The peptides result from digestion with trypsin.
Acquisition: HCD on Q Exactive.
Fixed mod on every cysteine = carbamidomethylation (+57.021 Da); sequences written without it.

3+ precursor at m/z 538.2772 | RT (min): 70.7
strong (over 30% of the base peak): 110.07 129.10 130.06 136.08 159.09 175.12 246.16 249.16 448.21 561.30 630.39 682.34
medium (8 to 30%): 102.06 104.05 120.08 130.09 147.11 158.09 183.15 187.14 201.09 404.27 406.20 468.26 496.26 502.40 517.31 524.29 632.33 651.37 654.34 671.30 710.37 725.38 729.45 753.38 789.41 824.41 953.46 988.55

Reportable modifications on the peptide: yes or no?
Yes. The peptide carries the following: deamidation on N14.

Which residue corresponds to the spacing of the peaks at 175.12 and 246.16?
The separation is 71.04, consistent with alanine (A) at residue mass 71.04.

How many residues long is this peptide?
It contains 16 residues.

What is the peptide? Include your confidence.
  RGPGGAWAAEVISN(deam)AR (confidence 99%)

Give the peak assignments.
175.12 -> y_1, 246.16 -> y_2, 448.21 -> y_4, 561.30 -> y_5, 789.41 -> y_7, 496.26 -> b_6, 682.34 -> b_7, 753.38 -> b_8, 824.41 -> b_9, 953.46 -> b_10, 158.09 -> y_1-17, 468.26 -> a_6, 725.38 -> a_8, 102.06 -> imm(E), 159.09 -> imm(W)

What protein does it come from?
Serum amyloid A-2 protein (SAA2, P0DJI9, Homo sapiens), residues 65 to 80.

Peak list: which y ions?
y1, y2, y4, y5 and y7.

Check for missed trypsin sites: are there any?
Total missed: 1 (after R1).

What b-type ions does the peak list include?
b6, b7, b8, b9 and b10.